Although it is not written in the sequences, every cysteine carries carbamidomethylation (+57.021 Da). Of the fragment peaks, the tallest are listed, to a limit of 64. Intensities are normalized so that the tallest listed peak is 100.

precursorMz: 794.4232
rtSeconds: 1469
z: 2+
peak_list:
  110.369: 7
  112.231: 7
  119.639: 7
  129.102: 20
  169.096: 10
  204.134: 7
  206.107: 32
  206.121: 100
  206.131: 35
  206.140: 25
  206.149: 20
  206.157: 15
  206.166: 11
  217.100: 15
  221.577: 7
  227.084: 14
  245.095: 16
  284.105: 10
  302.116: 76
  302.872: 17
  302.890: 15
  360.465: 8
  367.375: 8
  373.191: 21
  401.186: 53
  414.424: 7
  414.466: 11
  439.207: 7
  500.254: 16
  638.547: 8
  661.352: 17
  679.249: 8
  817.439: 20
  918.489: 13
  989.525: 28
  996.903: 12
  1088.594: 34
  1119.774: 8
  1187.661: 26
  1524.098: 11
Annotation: 204.13 [y2 +GK]; 661.35 [y6]; 817.44 [y8 +GV]; 918.49 [y9 +T]; 989.53 [y10 +A]; 1088.59 [y11 +V]; 1187.66 [y12 +V]; 245.10 [b2 +[Acetyl]-AM]; 302.12 [b3 +G]; 401.19 [b4 +V]; 500.25 [b5 +V]; 129.10 [y1-18]; 227.08 [b2-18]; 284.11 [b3-18]; 217.10 [a2]; 373.19 [a4]
Possible peptides:
1) [Acetyl]-AMGVVVATGVNTEIGK (very likely)
PTMs: acetylation on the N-terminus | Monoisotopic mass: 1586.8338 Da | Bond coverage: 9 of 15

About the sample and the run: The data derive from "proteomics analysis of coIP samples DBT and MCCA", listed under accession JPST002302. The sample comes from Mus musculus. Experimental condition: genotype: wild type; treatment: IgG control pull-down. Digestion protease: trypsin. Fragment spectra were generated by HCD and measured on Q Exactive.